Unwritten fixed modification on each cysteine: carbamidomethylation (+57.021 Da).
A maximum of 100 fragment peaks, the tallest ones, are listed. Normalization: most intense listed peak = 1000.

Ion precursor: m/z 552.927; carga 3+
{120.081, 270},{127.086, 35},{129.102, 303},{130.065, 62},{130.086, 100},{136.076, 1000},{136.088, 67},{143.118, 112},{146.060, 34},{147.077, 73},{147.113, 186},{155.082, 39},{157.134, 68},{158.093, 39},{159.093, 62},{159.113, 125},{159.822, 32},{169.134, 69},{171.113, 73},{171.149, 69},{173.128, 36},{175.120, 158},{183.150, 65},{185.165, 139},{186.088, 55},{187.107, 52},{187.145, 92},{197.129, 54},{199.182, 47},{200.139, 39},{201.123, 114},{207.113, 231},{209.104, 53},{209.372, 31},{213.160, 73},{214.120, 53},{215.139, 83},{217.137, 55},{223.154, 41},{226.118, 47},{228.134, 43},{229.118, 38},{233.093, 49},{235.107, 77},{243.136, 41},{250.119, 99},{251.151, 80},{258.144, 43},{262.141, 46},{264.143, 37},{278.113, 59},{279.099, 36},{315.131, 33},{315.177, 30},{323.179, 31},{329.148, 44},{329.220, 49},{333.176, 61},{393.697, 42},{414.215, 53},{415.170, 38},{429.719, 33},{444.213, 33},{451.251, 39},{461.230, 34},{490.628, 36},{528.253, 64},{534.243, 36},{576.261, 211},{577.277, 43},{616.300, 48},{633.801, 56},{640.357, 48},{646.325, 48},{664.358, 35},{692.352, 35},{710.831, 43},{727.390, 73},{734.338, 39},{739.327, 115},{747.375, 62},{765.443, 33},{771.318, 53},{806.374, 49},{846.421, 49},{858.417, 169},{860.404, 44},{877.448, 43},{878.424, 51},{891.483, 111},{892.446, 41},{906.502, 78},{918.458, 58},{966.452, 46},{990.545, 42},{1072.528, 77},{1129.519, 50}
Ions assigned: y1 = 147.113; y2 = 262.141; y3 = 333.176; y4 = 461.230; y5 = 576.261; y6 = 739.327; y8 = 966.452; y9 = 1129.519; y10^2+ = 633.801; b2 = 278.113; b4 = 528.253; b7 = 918.458; y1-H2O = 129.102; y1-NH3 = 130.086; y4-NH3 = 444.213; a2 = 250.119; int. DQA = 315.131; int. YIH = 414.215; int. HYN = 415.170; int. YIHY = 577.277; Imm-Y = 136.076
Peptide matches:
#1 NYIHYNLYDQADK - firm, 99%
Modified residues: none
Calculated mass: 1655.7580 Da
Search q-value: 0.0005
Order not fixed by the main ion series: N1-Y2, N6-L7

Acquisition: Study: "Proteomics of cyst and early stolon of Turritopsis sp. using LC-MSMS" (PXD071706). The protease used was trypsin. The peptide ions were fragmented by HCD; the mass spectrometer was LTQ Orbitrap.